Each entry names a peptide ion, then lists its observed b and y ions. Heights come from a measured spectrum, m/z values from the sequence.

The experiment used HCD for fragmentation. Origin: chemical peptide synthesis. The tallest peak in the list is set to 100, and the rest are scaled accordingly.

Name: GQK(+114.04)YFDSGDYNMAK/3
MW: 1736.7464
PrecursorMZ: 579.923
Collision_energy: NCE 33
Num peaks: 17
147.113 43 y_1
186.087 43 b_2
218.150 39 y_2
313.652 5 y_5(2+)
349.190 46 y_3
428.225 48 b_3
463.233 49 y_4
591.289 45 b_4
626.297 98 y_5
738.357 14 b_5
741.324 59 y_6
776.840 12 y_12(2+)
798.345 100 y_7
885.377 84 y_8
1000.404 65 y_9
1147.472 26 y_10
1310.536 11 y_11

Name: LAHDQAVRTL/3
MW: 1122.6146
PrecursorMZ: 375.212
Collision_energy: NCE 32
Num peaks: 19
132.102 6 y_1
185.128 2 b_2
219.111 5 b_4(2+)
233.150 9 y_2
244.663 2 y_4(2+)
283.140 2 b_5(2+)
322.187 18 b_3
389.251 68 y_3
437.214 19 b_4
470.254 58 y_8(2+)
488.319 93 y_4
496.767 3 b_9(2+)
505.773 28 y_9(2+)
559.356 60 y_5
565.273 14 b_5
636.310 8 b_6
687.415 44 y_6
802.442 100 y_7
939.501 1 y_8

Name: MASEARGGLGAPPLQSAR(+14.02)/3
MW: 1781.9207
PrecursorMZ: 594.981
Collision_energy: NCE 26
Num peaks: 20
203.085 5 b_2
343.203 5 y_6(2+)
347.204 1 y_3
391.730 100 y_7(2+)
427.248 1 y_8(2+)
465.727 4 b_10(2+)
475.262 3 y_4
501.245 5 b_11(2+)
549.772 4 b_12(2+)
588.346 2 y_5
682.891 4 y_14(2+)
685.399 26 y_6
747.413 3 y_15(2+)
782.452 27 y_7
790.929 33 y_16(2+)
826.447 16 y_17(2+)
873.425 2 b_9
910.510 2 y_9
930.446 5 b_10
1001.483 46 b_11

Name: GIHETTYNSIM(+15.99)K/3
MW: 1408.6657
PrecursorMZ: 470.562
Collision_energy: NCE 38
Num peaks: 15
147.113 34 y_1
171.113 6 b_2
219.111 5 b_4(2+)
247.636 2 y_4(2+)
294.148 100 y_2
308.172 60 b_3
320.158 4 b_6(2+)
407.232 22 y_3
437.214 46 b_4
494.264 39 y_4
538.262 24 b_5
608.307 36 y_5
639.310 26 b_6
771.371 5 y_6
802.373 4 b_7

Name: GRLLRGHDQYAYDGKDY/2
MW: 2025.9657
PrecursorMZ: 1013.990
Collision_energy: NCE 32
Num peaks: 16
214.130 1 b_2
453.257 8 b_8(2+)
482.225 5 y_4
596.399 2 b_5
597.251 2 y_5
634.336 3 b_11(2+)
715.868 2 b_12(2+)
760.315 2 y_6
773.381 100 b_13(2+)
790.479 2 b_7
801.892 2 b_14(2+)
831.352 2 y_7
865.940 14 b_15(2+)
905.506 19 b_8
923.453 53 b_16(2+)
1122.474 7 y_9